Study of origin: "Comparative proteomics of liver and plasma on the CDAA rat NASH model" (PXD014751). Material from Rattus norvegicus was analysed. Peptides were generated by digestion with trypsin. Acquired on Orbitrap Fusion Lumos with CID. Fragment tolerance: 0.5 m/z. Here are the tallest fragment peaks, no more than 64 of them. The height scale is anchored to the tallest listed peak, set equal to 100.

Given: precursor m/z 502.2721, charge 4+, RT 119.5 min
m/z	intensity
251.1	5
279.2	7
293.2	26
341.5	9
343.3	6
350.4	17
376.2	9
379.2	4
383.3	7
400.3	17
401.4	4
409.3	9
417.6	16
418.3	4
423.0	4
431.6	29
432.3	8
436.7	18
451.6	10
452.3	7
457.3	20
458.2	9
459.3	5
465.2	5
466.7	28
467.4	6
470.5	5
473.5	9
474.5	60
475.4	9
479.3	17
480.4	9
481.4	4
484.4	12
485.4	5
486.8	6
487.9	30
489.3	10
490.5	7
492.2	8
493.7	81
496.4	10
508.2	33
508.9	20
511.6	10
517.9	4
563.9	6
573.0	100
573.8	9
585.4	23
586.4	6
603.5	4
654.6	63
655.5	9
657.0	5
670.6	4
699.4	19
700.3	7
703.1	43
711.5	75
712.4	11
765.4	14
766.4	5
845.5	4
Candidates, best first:
- (+229.16)-LGGQNYELHPEK(+229.16)Y (high)
Modifications: a TMT 6/10/11-plex tag on the N-terminus and a TMT 6/10/11-plex tag on K12; Theoretical neutral mass: 2005.0675 Da; Cleavages seen: 8 of 12; Precursor neutral mass: 2005.059 Da; Specificity: one end was not made by the enzyme; Stretches of unproven order: L8-H9, P10-Y13
Marked peaks:
* 343.3 = b1
* 400.3 = b2
* 401.4 = b2 M+1
* 457.3 = b3
* 474.5 = y9^3
* 496.4 = b7^2
* 508.2 = y6^2
* 573.0 = y7^2
* 585.4 = b4
* 586.4 = b4 M+1
* 654.6 = y8^2
* 699.4 = b5
* 700.3 = b5 M+1
* 711.5 = y9^2
* 765.4 = y4
* 845.5 = b6-17